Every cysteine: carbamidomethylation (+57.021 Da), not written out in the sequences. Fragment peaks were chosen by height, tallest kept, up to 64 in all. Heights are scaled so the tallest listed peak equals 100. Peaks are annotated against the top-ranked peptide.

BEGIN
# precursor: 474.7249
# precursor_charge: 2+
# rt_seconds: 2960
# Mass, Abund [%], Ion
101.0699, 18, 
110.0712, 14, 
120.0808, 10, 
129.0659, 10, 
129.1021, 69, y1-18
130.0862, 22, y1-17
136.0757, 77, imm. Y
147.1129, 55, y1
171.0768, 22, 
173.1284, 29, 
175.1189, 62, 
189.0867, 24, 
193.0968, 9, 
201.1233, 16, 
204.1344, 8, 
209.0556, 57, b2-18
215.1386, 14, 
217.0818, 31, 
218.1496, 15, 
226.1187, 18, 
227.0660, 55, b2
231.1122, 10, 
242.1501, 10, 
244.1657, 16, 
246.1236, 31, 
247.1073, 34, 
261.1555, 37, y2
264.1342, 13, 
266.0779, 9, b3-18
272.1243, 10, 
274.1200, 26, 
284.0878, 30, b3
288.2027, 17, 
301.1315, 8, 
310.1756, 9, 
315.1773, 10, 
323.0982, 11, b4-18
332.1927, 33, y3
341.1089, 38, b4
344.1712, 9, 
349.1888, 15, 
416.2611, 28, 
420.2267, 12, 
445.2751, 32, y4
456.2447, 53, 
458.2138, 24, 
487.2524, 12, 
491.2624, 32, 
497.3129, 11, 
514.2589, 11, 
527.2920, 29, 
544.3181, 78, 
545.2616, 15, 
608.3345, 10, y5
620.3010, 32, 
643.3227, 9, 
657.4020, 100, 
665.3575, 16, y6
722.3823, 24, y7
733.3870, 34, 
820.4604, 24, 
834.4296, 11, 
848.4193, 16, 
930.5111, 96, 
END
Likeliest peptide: EN(-17.03)GGYLANK
Assignment confidence: fair
Measured neutral mass: 947.435 Da

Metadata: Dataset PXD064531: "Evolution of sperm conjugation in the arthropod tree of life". Experimental condition: organism: Cuerna striata; material: spermatostyles (pooled from several males); extract: SDS-PAGE gel slice, in-gel tryptic digest; fraction: gel slice 4. The protein sample was treated with trypsin for digestion. Acquisition instrument: Orbitrap Fusion Lumos.